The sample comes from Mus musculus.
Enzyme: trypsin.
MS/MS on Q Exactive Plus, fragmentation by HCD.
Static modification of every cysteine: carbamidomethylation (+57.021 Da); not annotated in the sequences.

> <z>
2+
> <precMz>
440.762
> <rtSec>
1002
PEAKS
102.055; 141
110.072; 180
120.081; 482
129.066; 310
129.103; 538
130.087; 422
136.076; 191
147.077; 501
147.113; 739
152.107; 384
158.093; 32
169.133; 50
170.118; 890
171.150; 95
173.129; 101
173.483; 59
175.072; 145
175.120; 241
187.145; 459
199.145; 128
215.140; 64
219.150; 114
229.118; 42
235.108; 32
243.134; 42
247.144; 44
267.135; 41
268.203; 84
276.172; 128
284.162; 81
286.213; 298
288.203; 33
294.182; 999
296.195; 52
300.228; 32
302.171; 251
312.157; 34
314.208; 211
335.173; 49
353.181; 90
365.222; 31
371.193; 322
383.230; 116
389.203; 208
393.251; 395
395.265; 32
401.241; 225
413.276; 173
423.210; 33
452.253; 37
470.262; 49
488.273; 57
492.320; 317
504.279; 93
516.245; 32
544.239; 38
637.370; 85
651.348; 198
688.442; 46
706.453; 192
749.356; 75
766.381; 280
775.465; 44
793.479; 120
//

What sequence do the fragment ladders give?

Taking the precursor at m/z 440.762 with its charge of 2+, we get a neutral mass of 879.509 Da.

For the y series, read from the C-terminus and start from water plus a proton (19.018):
y1 147.113: +128.095 = K
y2 294.182: +147.069 = F
y3 393.251: +99.069 = V
y4 492.320: +99.069 = V
y ion 706.453: +214.133 = possibly L/I + T (order not shown)
y ion 793.479: +87.026 = S
From the last y ion to the intact peptide (MH+): 87.04 = S

b series from the N-terminal end, starting value H+ (1.007):
b2 175.072: +174.065 = a gap consistent with S + S
b ion 389.203: +214.131 = possibly L/I + T (order not shown)
b ion 488.273: +99.070 = V
Delta (MH+ - H2O - last b): 374.23 = an unread stretch

These singly charged ions give only part of the sequence: SS{214.131}VVFK.

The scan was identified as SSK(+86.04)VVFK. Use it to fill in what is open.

214.131: K(+86.04), 214.132 by calculation
Peptide mass: 879.507 Da (calculated).

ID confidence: 90%
Peak assignments: 147.113 y1; 294.182 y2; 393.251 y3; 492.320 y4; 706.453 y5; 793.479 y6; 175.072 b2; 389.203 b3; 488.273 b4; 129.103 y1-H2O; 130.087 y1-NH3; 276.172 y2-H2O; 371.193 b3-H2O; 470.262 b4-H2O; 147.077 a2; 171.150 internal VV-CO; 199.145 internal VV; 219.150 internal VF-CO; 247.144 internal VF; 284.162 internal SK(+86.04)-H2O; 286.213 internal K(+86.04)V-CO; 302.171 internal SK(+86.04); 314.208 internal K(+86.04)V; 383.230 internal SK(+86.04)V-H2O; 401.241 internal SK(+86.04)V; 413.276 internal K(+86.04)VV; 120.081 imm(F)